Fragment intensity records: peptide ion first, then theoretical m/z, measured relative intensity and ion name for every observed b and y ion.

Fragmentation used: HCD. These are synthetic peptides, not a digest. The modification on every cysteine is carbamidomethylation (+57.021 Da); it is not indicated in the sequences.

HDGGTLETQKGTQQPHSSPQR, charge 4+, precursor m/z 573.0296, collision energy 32
175.12 (16) [y1]
253.09 (42) [b2]
355.66 (10) [b7^2]
356.18 (18) [y6^2]
400.23 (16) [y3]
404.71 (57) [y7^2]
450.90 (19) [y12^3]
468.18 (23) [b5]
487.26 (22) [y4]
527.27 (34) [y14^3]
572.61 (29) [b16^3]
574.29 (81) [y5]
581.27 (30) [b6]
583.29 (17) [y10^2]
611.80 (100) [y11^2]
675.85 (73) [y12^2]
679.68 (34) [y19^3]
710.31 (48) [b7]
711.35 (37) [y6]
718.02 (57) [y20^3]
739.88 (16) [y13^2]
790.40 (34) [y14^2]
808.41 (74) [y7]
811.36 (20) [b8]
854.92 (20) [y15^2]
936.46 (13) [y8]
939.42 (23) [b9]

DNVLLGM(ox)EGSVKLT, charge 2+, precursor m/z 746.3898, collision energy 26
120.07 (2) [y1]
230.08 (65) [b2]
233.15 (15) [y2]
329.15 (100) [b3]
361.24 (34) [y3]
442.23 (61) [b4]
460.31 (5) [y4]
469.24 (1) [y9^2]
525.78 (3) [y10^2]
547.34 (3) [y5]
555.31 (24) [b5]
582.32 (7) [y11^2]
604.37 (8) [y6]
612.34 (4) [b6]
630.32 (4) [b12^2]
631.85 (4) [y12^2]
686.86 (5) [b13^2]
733.41 (6) [y7]
759.37 (4) [b7]
880.44 (6) [y8]
888.41 (3) [b8]
937.47 (72) [y9]
945.43 (3) [b9]
1050.55 (46) [y10]
1131.54 (7) [b11]
1163.63 (27) [y11]
1259.63 (2) [b12]
1262.70 (2) [y12]

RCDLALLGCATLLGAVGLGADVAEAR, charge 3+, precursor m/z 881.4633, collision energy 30
175.12 (22) [y1]
246.16 (17) [y2]
375.20 (11) [y3]
421.73 (7) [b7^2]
446.24 (6) [y4]
450.24 (7) [b8^2]
530.26 (8) [b9^2]
545.30 (16) [y5]
565.78 (6) [b10^2]
616.30 (39) [b11^2]
660.33 (14) [y6]
672.84 (12) [b12^2]
729.37 (31) [b6]
729.38 (31) [b13^2]
731.37 (22) [y7]
757.89 (22) [b14^2]
788.39 (79) [y8]
793.41 (11) [b15^2]
842.46 (27) [b7]
899.48 (13) [b8]
901.47 (30) [y9]
958.50 (100) [y10]
1049.57 (7) [y22^2]
1057.56 (88) [y11]
1128.60 (9) [y12]
1130.54 (11) [b10]
1185.62 (40) [y13]
1231.59 (11) [b11]
1298.71 (12) [y14]
1344.68 (10) [b12]
1457.76 (5) [b13]

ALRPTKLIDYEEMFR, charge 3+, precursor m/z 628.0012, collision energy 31
175.12 (22) [y1]
185.13 (7) [b2]
322.19 (10) [y2]
334.22 (7) [b6^2]
341.23 (24) [b3]
390.76 (70) [b7^2]
437.69 (5) [y6^2]
447.30 (36) [b8^2]
453.23 (24) [y3]
495.21 (1) [y7^2]
504.81 (43) [b9^2]
539.33 (17) [b5]
551.75 (2) [y8^2]
582.27 (45) [y4]
586.35 (8) [b10^2]
608.29 (2) [y9^2]
650.87 (4) [b11^2]
667.42 (66) [b6]
672.34 (1) [y10^2]
711.31 (59) [y5]
715.39 (5) [b12^2]
771.39 (3) [y12^2]
780.51 (43) [b7]
780.91 (2) [b13^2]
874.38 (70) [y6]
989.40 (100) [y7]
1008.62 (6) [b9]
1102.49 (26) [y8]
1215.57 (4) [y9]

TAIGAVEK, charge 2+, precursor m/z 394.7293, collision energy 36
147.11 (52) [y1]
173.09 (90) [b2]
276.16 (82) [y2]
286.18 (1) [b3]
308.69 (1) [y6^2]
343.20 (3) [b4]
375.22 (39) [y3]
414.23 (1) [b5]
446.26 (20) [y4]
503.28 (100) [y5]
616.37 (35) [y6]
687.40 (8) [y7]

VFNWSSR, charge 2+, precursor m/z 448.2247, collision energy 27
175.12 (2) [y1]
247.14 (17) [b2]
262.15 (3) [y2]
268.13 (1) [y4^2]
325.16 (2) [y5^2]
349.18 (13) [y3]
361.19 (5) [b3]
398.69 (4) [y6^2]
535.26 (26) [y4]
547.27 (1) [b4]
649.31 (100) [y5]
796.37 (30) [y6]

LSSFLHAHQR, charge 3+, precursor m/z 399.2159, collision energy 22
175.12 (1) [y1]
201.12 (8) [b2]
220.62 (1) [y3^2]
256.14 (1) [y4^2]
303.18 (1) [y2]
324.67 (6) [y5^2]
343.19 (1) [b6^2]
381.21 (5) [y6^2]
435.22 (1) [b4]
440.24 (3) [y3]
454.75 (6) [y7^2]
498.26 (55) [y8^2]
511.26 (6) [b9^2]
511.27 (6) [y4]
541.78 (100) [y9^2]
648.33 (6) [y5]
761.42 (1) [y6]

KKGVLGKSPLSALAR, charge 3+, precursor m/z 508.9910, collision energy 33
129.10 (100) [b2^2]
175.12 (22) [y1]
246.16 (5) [y2]
257.20 (14) [b2]
259.16 (1) [y5^2]
314.22 (3) [b3]
315.70 (1) [y6^2]
356.25 (7) [b7^2]
359.24 (11) [y3]
364.23 (53) [y7^2]
399.76 (13) [b8^2]
407.74 (10) [y8^2]
413.29 (6) [b4]
430.28 (18) [y4]
448.29 (5) [b9^2]
471.79 (3) [y9^2]
500.30 (8) [y10^2]
504.83 (6) [b10^2]
517.31 (92) [y5]
526.37 (9) [b5]
548.35 (2) [b11^2]
556.84 (9) [y11^2]
583.39 (12) [b6]
583.87 (2) [b12^2]
606.38 (2) [y12^2]
630.39 (29) [y6]
634.89 (28) [y13^2]
698.94 (27) [y14^2]
711.49 (15) [b7]
727.45 (56) [y7]
798.52 (8) [b8]
814.48 (27) [y8]
942.57 (3) [y9]
999.59 (7) [y10]
1112.68 (2) [y11]

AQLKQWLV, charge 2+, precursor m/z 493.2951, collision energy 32
118.09 (51) [y1]
200.10 (100) [b2]
231.17 (26) [y2]
313.19 (23) [b3]
378.21 (12) [b6^2]
417.25 (6) [y3]
434.76 (10) [b7^2]
441.28 (12) [b4]
545.31 (4) [y4]
569.34 (53) [b5]
673.40 (16) [y5]
755.42 (96) [b6]
786.49 (22) [y6]
868.50 (20) [b7]

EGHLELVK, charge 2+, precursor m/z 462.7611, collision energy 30
147.11 (100) [y1]
187.07 (13) [b2]
246.18 (18) [y2]
324.13 (27) [b3]
359.27 (14) [y3]
369.73 (74) [y6^2]
398.24 (37) [y7^2]
437.21 (10) [b4]
488.31 (18) [y4]
566.26 (24) [b5]
601.39 (32) [y5]
679.34 (42) [b6]
738.45 (9) [y6]
778.41 (17) [b7]

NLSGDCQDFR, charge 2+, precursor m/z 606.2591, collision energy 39
175.12 (24) [y1]
228.13 (20) [b2]
315.17 (3) [b3]
322.19 (100) [y2]
363.16 (1) [y5^2]
437.21 (9) [y3]
565.27 (8) [y4]
725.30 (38) [y5]
840.33 (8) [y6]
897.35 (29) [y7]
984.38 (70) [y8]
1097.47 (1) [y9]

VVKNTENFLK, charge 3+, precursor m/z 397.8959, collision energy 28
147.11 (36) [y1]
199.14 (15) [b2]
204.14 (1) [y3^2]
260.20 (23) [y2]
261.16 (2) [y4^2]
271.67 (1) [b5^2]
327.24 (1) [b3]
336.19 (1) [b6^2]
376.20 (3) [y6^2]
393.21 (1) [b7^2]
407.27 (16) [y3]
441.28 (3) [b4]
466.75 (1) [b8^2]
497.27 (100) [y8^2]
521.31 (44) [y4]
542.33 (5) [b5]
546.81 (63) [y9^2]
650.35 (13) [y5]
671.37 (2) [b6]
751.40 (24) [y6]
785.42 (4) [b7]
865.44 (91) [y7]
932.48 (1) [b8]
993.54 (5) [y8]

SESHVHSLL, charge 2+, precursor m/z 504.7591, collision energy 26
132.10 (11) [y1]
217.08 (24) [b2]
245.19 (19) [y2]
304.11 (4) [b3]
332.22 (5) [y3]
339.15 (13) [b6^2]
353.21 (3) [y6^2]
382.67 (76) [b7^2]
396.72 (38) [y7^2]
439.21 (100) [b8^2]
441.17 (10) [b4]
461.24 (8) [y8^2]
469.28 (12) [y4]
540.24 (13) [b5]
568.35 (9) [y5]
677.30 (27) [b6]
705.40 (9) [y6]
764.33 (45) [b7]
792.44 (32) [y7]
877.42 (13) [b8]